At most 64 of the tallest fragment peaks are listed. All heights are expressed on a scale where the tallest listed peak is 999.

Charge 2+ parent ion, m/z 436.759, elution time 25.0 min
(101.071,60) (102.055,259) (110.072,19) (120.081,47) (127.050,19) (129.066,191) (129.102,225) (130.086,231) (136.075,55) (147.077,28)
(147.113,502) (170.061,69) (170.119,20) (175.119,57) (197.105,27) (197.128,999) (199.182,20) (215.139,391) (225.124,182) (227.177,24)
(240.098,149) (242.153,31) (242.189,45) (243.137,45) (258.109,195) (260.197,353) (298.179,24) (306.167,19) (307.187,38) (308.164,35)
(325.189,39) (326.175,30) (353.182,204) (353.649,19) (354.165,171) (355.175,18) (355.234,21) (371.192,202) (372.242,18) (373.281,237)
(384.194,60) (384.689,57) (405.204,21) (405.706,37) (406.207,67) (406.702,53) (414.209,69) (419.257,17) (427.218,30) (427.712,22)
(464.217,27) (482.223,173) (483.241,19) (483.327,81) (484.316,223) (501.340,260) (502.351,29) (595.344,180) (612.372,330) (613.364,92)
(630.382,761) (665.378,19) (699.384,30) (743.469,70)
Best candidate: EIEQLLK, 0.99
Mods: none
Formula: C39H69N9O13
Monoisotopic mass: 871.5015 Da
Matched intensity: 67%
Backbone bonds with an ion: 6 of 6
From protein: Alanine--tRNA ligase (alaS, F0RBR1)
Location: 743-749
Order not shown by the fragments: none
Annotation:
630.38	y5
147.11	y1
215.14	a2
260.20	y2
612.37	y5-H2O
501.34	y4
102.06	a1
373.28	y3
130.09	y1-NH3
129.10	y1-H2O
484.32	y4-NH3
353.18	internal IEQ-H2O
371.19	internal IEQ
258.11	internal EQ
225.12	b2-H2O
482.22	b4-H2O
354.17	b3-H2O
240.10	internal EQ-H2O
483.33	y4-H2O
743.47	y6
101.07	immonium Q
243.14	b2
227.18	internal LL
355.23	internal QLL
199.18	internal LL-CO

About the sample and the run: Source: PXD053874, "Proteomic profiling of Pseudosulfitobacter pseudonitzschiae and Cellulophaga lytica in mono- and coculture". The study's record names Cellulophaga lytica and Pseudosulfitobacter pseudonitzschiae. Conditions of this sample: material: cells from agar colonies; medium: RMAR agar (1.2% agar). The peptides come from proteins digested with trypsin. Measured on Orbitrap Exploris 480 (HCD).